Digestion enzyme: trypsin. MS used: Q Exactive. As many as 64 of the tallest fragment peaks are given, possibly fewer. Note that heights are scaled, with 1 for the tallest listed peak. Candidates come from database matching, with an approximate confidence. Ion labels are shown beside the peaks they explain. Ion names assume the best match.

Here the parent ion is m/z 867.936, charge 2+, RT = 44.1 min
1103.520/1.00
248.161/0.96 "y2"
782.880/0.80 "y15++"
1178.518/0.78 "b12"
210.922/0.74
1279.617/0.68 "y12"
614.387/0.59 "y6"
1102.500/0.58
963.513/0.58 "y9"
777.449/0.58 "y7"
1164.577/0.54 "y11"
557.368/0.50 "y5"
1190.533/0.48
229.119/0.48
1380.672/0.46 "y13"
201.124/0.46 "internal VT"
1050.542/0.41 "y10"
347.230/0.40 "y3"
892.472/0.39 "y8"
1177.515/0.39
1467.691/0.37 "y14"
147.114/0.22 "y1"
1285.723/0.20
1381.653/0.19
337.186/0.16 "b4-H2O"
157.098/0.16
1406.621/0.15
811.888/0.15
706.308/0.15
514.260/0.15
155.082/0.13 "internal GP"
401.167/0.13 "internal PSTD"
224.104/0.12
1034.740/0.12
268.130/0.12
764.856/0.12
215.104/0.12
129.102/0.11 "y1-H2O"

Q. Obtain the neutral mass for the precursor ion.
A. 1733.857 Da, where the mass equals 2 times (m/z − 1.00728).

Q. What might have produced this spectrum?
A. IGPSTDNSADYGPLVTK 0.99

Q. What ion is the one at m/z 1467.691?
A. Peak at m/z 1467.691, assigned y14: the last 14 residues (STDNSADYGPLVTK), charge 1+.

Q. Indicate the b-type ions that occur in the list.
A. b12.

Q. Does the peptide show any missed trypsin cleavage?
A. There are none.

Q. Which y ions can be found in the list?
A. y1, y2, y3, y5, y6, y7, y8, y9, y10, y11, y12, y13, y14 and y15.